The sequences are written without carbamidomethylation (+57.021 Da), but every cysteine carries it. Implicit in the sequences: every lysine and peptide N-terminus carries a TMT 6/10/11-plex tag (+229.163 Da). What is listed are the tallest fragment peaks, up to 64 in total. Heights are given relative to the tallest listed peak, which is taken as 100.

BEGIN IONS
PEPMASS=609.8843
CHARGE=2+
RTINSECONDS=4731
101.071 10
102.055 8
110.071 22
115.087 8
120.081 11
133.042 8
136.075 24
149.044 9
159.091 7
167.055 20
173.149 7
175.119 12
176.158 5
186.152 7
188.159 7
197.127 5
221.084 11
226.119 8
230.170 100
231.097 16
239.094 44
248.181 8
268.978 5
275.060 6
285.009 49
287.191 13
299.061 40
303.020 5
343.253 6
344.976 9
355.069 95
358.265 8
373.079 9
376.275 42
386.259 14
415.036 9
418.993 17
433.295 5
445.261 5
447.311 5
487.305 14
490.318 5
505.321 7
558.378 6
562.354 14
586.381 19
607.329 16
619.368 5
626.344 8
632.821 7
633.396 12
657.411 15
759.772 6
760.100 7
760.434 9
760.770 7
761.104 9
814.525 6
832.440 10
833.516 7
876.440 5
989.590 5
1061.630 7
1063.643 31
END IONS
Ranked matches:
* GVTVAWK (0.99)
Modified residues: only the fixed ones
Elemental formula: C52[13C]8H97N11[15N]2O13
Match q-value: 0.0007
Precursor neutral mass: 1217.754 Da
Specificity: one end was not made by the enzyme
Fragment matches: {"imm W": 159.091, "intact tag": 230.170, "b1": 287.191, "a2": 358.265, "y1": 376.275, "b2": 386.259, "b3": 487.305, "a4": 558.378, "y2": 562.354, "b4": 586.381, "y3": 633.396, "b5": 657.411}

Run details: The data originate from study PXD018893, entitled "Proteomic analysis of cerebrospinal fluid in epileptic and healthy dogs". The sample under study is from Canis lupus familiaris. Recorded for this sample: material: cerebrospinal fluid. Protease for the digest: trypsin. Instrument = Q Exactive Plus.